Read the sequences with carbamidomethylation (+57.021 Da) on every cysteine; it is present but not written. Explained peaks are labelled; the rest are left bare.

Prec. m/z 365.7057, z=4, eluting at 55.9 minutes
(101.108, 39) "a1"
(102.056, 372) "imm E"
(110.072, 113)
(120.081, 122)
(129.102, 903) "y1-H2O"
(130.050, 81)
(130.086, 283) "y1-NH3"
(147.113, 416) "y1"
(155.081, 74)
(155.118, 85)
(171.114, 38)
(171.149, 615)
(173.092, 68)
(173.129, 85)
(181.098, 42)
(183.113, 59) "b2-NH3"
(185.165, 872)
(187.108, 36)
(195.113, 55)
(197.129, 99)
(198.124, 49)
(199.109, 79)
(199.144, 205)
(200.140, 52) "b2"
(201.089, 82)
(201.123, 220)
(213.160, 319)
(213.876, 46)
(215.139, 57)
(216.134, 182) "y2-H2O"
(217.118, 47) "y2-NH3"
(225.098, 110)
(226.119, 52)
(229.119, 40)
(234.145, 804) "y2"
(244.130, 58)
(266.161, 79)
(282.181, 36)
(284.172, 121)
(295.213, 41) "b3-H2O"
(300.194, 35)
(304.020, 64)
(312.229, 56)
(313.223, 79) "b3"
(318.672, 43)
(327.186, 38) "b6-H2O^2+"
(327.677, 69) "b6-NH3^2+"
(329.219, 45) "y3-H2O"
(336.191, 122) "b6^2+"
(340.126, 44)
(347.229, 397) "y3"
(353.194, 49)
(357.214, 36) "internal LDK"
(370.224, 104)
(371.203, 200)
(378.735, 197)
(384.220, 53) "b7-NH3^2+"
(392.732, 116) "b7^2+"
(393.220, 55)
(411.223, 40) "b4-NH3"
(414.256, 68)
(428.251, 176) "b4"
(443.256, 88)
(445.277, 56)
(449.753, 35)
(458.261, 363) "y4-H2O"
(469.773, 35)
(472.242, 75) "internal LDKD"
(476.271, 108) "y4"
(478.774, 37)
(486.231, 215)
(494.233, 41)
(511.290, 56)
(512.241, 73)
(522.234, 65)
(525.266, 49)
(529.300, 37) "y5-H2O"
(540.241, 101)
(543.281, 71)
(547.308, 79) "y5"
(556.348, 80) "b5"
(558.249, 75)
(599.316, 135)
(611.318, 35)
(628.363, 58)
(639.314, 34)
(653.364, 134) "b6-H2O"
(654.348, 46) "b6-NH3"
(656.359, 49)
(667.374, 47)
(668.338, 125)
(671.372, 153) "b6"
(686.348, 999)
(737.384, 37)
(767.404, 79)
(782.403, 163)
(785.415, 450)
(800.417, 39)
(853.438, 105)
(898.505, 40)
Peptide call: KALDKDIEAELSK [99%]
Chemical formula: C63H110N16O23 | Precursor mass error: +0.5 ppm | Explained intensity: 40% | Bonds covered: 11 of 12 | Species: Helicobacter cinaedi | Neutral mass: 1458.794 Da | Order not shown by the fragments: K1-A2
Another precursor seems to contribute: VVLVSLDSHK [z=3] - 199.144 [b2], 284.172 [y2], 312.229 [b3], 371.203 [y3], 486.231 [y4], 599.316 [y5], 686.348 [y6], 785.415 [y7], 898.505 [y8]

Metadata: The sample was sourced from Helicobacter cinaedi CCUG 18818 = ATCC BAA-847. Sample details: strain: ATCC BAA-847. Cleavage enzyme: trypsin. The spectra were recorded on Q Exactive HF.